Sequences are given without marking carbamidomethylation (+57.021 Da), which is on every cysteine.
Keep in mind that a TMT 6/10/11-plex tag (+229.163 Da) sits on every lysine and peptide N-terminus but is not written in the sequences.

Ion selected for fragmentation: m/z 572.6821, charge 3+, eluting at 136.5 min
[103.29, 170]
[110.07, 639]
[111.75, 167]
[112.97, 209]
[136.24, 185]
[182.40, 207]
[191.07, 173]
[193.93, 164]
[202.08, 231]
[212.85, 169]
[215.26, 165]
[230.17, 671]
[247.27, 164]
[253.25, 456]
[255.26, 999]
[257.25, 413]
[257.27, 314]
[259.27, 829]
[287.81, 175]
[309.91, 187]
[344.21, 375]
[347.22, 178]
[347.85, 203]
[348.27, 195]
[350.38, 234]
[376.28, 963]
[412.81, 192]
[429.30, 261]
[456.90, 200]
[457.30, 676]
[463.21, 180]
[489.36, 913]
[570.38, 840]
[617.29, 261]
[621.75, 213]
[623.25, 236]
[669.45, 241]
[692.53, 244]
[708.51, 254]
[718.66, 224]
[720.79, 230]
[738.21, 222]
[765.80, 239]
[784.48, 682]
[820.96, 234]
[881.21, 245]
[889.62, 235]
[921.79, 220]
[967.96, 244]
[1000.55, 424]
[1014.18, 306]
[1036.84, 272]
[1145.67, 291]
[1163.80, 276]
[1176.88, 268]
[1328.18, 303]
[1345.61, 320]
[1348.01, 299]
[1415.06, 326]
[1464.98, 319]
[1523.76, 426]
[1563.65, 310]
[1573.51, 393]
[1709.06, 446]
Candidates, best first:
1) NIIVDESNILK, probability 99%
Mods: only the fixed ones
Molecular formula: C71[13C]8H136N16[15N]2O23
Error: +0.6 ppm
Intensity explained: 28%
Bonds covered: 8 of 10
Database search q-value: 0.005
Taxon: Mytilus galloprovincialis
Measured neutral mass: 1715.024 Da
Annotated peaks: [(230.17, "tag ion"), (344.21, "b1"), (376.28, "y1"), (429.30, "a2"), (457.30, "b2"), (489.36, "y2"), (570.38, "b3"), (669.45, "b4"), (784.48, "b5"), (1000.55, "b7")]

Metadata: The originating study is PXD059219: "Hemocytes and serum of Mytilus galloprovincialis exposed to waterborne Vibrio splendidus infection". Sample origin: Mytilus galloprovincialis. Proteolysis was carried out with trypsin. MS used: LTQ Orbitrap Elite.